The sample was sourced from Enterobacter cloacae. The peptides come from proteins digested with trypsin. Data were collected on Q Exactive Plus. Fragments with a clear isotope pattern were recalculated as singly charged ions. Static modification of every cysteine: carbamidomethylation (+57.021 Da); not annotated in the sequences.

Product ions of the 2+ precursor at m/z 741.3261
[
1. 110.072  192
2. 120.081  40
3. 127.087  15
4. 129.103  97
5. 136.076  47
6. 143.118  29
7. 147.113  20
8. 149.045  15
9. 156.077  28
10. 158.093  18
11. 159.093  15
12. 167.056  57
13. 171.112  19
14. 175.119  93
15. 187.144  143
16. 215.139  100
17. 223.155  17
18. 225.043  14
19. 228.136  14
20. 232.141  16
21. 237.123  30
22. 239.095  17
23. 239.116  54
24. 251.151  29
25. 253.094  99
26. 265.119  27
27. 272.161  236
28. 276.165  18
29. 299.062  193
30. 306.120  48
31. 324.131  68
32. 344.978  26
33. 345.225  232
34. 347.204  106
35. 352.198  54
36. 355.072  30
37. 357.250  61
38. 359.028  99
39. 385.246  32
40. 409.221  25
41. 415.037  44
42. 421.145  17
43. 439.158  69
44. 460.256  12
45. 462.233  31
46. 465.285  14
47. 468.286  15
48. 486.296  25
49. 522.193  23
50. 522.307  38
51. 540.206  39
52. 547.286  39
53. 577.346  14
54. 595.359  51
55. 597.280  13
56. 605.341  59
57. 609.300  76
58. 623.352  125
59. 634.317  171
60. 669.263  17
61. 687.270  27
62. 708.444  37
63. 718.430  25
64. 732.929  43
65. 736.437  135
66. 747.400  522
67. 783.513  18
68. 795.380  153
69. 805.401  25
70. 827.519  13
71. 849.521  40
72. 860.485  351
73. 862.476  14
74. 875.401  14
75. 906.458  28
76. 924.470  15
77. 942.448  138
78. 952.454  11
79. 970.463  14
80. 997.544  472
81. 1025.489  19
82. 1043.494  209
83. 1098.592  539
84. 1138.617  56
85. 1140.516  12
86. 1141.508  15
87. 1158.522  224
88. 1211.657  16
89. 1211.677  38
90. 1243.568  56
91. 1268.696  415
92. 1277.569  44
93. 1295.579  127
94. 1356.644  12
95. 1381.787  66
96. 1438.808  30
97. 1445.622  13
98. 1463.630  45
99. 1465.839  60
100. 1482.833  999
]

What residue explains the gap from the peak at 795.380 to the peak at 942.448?
The residue mass of phenylalanine (F) is 147.068, which matches the gap of 147.068.

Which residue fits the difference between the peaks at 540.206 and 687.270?
Measured gap 147.064 versus residue mass 147.068: a match to phenylalanine (F).

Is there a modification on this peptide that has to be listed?
Nope.

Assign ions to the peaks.
y1 +R (175.119), y2 +T (276.165), y3 +A (347.204), y4 +D (462.233), y5 +F (609.300), y6 +W (795.380), y7 +F (942.448), y8 +T (1043.494), y9 +D (1158.522), y10 +H (1295.579), b3 +ADH (324.131), b4 +D (439.158), b5 +T (540.206), b6 +F (687.270), y1-NH3 (158.093), y8-H2O (1025.489), y9-H2O (1140.516), y10-H2O (1277.569), b3-H2O (306.120), b4-H2O (421.145), b5-H2O (522.193), b6-H2O (669.263), imm(H) (110.072), imm(F) (120.081), imm(W) (159.093)

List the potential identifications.
  ADHDTFWFDATR: confident

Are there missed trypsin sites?
It has none.

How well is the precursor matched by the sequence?
theoretical_mz=741.3258; error=+0.3 ppm.

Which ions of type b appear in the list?
b3, b4, b5 and b6.

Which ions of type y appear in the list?
y1, y2, y3, y4, y5, y6, y7, y8, y9 and y10.